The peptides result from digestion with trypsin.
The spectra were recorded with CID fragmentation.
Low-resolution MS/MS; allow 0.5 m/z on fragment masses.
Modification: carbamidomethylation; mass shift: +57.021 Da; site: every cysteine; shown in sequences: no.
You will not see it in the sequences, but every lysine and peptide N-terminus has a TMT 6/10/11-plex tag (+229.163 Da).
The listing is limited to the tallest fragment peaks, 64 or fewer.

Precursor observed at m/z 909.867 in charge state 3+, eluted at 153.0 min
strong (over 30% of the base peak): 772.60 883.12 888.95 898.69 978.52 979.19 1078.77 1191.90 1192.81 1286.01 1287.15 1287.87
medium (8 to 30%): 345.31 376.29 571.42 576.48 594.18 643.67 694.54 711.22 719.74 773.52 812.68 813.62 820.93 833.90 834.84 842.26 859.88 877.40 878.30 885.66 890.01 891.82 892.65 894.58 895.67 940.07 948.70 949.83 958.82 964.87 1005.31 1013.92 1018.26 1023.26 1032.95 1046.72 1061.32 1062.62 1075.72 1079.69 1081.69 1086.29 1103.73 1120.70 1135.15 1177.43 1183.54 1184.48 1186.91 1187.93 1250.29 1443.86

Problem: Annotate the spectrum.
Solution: 772.60: y5 | 1286.01: y8 | 978.52: b14++ | 773.52: y5 iso1 | 643.67: y8++ | 1018.26: b15-H2O++ | 812.68: b5 | 1103.73: b8 | 594.18: y7++ | 1186.91: y7 | 345.31: b1 | 958.82: y14++ | 376.29: y1 | 1075.72: a8 | 1046.72: b7 | 576.48: y3 | 1187.93: y7 iso1 | 571.42: b3

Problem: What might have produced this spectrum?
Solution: DPEIQFSGPLEVGKPVTVK
How sure: 0.99

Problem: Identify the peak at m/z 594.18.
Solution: The m/z 594.18 peak is y7++, meaning the last 7 residues (GKPVTVK), charge 2+.

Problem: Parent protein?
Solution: Vascular cell adhesion protein 1 (Vcam1, P29533), residues 118 to 136 (other genes whose proteins hold it: 1).

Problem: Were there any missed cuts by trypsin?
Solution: No missed sites.

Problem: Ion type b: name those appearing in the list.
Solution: b1, b3, b5, b7, b8 and b14.